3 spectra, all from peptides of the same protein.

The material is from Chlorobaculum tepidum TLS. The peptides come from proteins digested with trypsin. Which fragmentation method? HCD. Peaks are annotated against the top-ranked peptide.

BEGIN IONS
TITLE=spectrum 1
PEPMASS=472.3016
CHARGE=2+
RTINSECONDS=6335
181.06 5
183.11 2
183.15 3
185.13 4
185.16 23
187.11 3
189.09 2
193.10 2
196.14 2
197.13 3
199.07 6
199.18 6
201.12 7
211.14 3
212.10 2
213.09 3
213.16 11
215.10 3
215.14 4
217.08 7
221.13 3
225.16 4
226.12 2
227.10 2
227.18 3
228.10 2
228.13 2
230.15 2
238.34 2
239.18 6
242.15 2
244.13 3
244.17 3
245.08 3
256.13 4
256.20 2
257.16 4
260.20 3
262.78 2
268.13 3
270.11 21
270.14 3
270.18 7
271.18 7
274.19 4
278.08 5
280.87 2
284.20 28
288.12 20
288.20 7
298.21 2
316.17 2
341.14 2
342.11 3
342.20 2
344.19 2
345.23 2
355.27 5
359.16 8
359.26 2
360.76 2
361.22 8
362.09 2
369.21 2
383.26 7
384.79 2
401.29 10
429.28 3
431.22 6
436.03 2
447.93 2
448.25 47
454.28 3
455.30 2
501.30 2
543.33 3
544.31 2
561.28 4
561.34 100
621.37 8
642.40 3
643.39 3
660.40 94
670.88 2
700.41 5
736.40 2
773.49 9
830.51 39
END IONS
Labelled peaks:
internal IS-H2O 183.11
internal IV-CO 185.16
internal SV 187.11
internal IS 201.12
internal IV 213.16
a3 256.20
y2-NH3 257.16
internal GIV 270.18
y2 274.19
b3 284.20
y3-NH3 344.19
a4 355.27
y3 361.22
b4 383.26
y4-NH3 431.22
y4 448.25
y5-H2O 543.33
y5-NH3 544.31
y5 561.34
y6-H2O 642.40
y6 660.40
y7 773.49
y8 830.51
Candidate peptides: {"LGIVISSVR": "confident, 99%"}

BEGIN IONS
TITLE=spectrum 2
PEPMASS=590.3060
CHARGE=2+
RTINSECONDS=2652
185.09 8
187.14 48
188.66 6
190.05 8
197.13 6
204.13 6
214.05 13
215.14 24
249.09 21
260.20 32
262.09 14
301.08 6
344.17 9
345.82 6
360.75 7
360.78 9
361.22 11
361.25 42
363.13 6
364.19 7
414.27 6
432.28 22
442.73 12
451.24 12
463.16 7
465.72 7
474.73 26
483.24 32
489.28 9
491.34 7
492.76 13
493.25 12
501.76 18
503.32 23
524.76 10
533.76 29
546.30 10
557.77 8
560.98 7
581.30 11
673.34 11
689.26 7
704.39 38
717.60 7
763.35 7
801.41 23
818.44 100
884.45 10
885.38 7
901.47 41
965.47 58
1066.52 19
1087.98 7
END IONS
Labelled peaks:
a2 187.14
b2-H2O 197.13
b2 215.14
internal TM(ox) 249.09
y2 260.20
internal M(ox)N 262.09
b3-H2O 344.17
y3 361.25
internal TM(ox)N 363.13
y4-H2O 414.27
y4 432.28
y9-CH4SO++ 451.24
internal M(ox)NNS 463.16
y9-NH3++ 474.73
y9++ 483.24
y10-CH4SO++ 501.76
y5 503.32
y10-H2O++ 524.76
y10++ 533.76
prec-H2O++ 581.30
y7 704.39
y8-NH3 801.41
y8 818.44
y9-CH4SO 901.47
y9 965.47
y10 1066.52
Candidate peptides: {"LTM(ox)NNSAATLK": "confident, 99%"}

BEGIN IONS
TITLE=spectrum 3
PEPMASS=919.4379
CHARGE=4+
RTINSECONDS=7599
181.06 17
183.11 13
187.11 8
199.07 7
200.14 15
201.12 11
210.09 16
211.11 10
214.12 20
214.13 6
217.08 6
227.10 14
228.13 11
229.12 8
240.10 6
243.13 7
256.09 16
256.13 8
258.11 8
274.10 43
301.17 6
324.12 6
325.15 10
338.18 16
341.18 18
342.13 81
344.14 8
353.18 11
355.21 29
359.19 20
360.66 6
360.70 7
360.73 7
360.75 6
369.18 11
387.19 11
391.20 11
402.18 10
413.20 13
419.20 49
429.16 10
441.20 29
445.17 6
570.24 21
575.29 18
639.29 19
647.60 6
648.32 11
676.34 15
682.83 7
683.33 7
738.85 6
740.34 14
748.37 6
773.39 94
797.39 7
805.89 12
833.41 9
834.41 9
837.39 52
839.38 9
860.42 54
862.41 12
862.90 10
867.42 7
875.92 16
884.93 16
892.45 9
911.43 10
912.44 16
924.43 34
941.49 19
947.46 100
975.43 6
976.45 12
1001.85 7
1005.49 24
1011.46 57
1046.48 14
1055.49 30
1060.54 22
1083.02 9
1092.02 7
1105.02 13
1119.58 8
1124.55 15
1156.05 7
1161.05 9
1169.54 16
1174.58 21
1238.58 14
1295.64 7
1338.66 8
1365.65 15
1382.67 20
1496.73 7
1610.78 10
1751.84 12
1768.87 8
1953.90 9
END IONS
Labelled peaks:
b2-H2O 199.07
b2 217.08
b3-H2O 256.09
internal ASP 256.13
b3 274.10
internal PDE-H2O 324.12
internal PDE 342.13
internal DEV 344.14
y3-CH4SO 355.21
a4 359.19
b4-H2O 369.18
b4 387.19
internal YIN 391.20
y3-NH3 402.18
y3 419.20
internal SPED 429.16
internal PDEV 441.20
internal PEDVE 570.24
y5-CH4SO 575.29
y5 639.29
y6-CH4SO 676.34
b12-H2O++ 683.33
y6 740.34
y7-CH4SO 773.39
b14-NH3++ 797.39
b14++ 805.89
y7 837.39
y8-CH4SO 860.42
b16-H2O++ 875.92
b16++ 884.93
y8 924.43
y9-CH4SO 947.46
y9 1011.46
b19-H2O++ 1046.48
b19++ 1055.49
y10-CH4SO 1060.54
b20++ 1105.02
y10 1124.55
b21++ 1169.54
y11-CH4SO 1174.58
y11 1238.58
b12-H2O 1365.65
b13 1496.73
b14 1610.78
b16-NH3 1751.84
b16 1768.87
Candidate peptides: {"ESGLPDEVKQHYINASPEDVEVNLSSPTGYPM(ox)R": "confident, 99%"}

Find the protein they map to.
Uncharacterized protein (CT0398, Q8KFC9).

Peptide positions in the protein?
LTMNNSAATLK (118-128), LGIVISSVR (167-175), ESGLPDEVKQHYINASPEDVEVNLSSPTGYPMR (271-303).

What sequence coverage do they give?
13%, that is 53 of 420 residues.